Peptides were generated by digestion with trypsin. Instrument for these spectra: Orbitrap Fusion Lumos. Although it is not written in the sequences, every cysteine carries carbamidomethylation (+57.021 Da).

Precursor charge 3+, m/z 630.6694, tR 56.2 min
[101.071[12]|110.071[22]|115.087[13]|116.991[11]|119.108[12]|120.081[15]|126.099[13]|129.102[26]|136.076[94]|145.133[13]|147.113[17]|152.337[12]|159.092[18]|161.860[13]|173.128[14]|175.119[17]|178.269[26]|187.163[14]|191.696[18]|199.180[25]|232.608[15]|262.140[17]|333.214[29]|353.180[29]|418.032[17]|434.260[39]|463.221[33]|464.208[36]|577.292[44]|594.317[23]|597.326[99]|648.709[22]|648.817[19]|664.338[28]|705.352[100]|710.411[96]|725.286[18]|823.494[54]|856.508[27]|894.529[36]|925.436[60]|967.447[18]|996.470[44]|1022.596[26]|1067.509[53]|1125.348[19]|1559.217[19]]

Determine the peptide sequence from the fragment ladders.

The precursor at m/z 630.6694 with charge 3+ has a neutral mass of 1888.986 Da.

Reading from the C-terminal end, the y series starts at water plus a proton (19.018):
y1 147.113: +128.095 = K
y3 333.214: +186.101 = a gap, perhaps S + V
y4 434.260: +101.046 = T
y5 597.326: +163.066 = Y
y6 710.411: +113.085 = L/I
y7 823.494: +113.083 = L/I
y8 894.529: +71.035 = A
y 1022.596: +128.067 = a gap, perhaps Q, or A + G
Last y ion to whole peptide (MH+): 867.40 = an unassigned stretch

Take a proton (1.007) as the start and read the b series from the N-terminus:
b 464.208: +463.201 = an unassigned stretch
b 577.292: +113.084 = L/I
b 705.352: +128.060 = Q
b 925.436: +220.084 = a gap, perhaps G + Y
b 996.470: +71.034 = A
b 1067.509: +71.039 = A

Given the precursor mass, the b ion at 705.352 and the y ion at 1022.596 break bonds that are 163.05 apart: Y
Given the precursor mass, the b ion at 925.436 and the y ion at 1022.596 break bonds that are 57.03 apart: G

Combined: (463.201 Da)LQYGAALLYT(186.101 Da)K. These steps give only the mass of each gap. Leu and Ile weigh the same, so both are written L.

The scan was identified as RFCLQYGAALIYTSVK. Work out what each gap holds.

RFC(cam) weighs 463.200, for the gap of 463.201.
SV weighs 186.100, for the gap of 186.101.
Whole peptide: calculated 1888.987 Da, measured 1888.986.

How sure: confident
Peak annotations:
imm. Q: 101.07
imm. F: 120.08
y1-H2O: 129.10
imm. Y: 136.08
y1: 147.11
b3^2: 232.61
y3: 333.21
b5^2: 353.18
y4: 434.26
b7^2: 463.22
b3: 464.21
b4: 577.29
y5: 597.33
b5: 705.35
y6: 710.41
y7: 823.49
y8: 894.53
b7: 925.44
b8: 996.47
y10: 1022.60
b9: 1067.51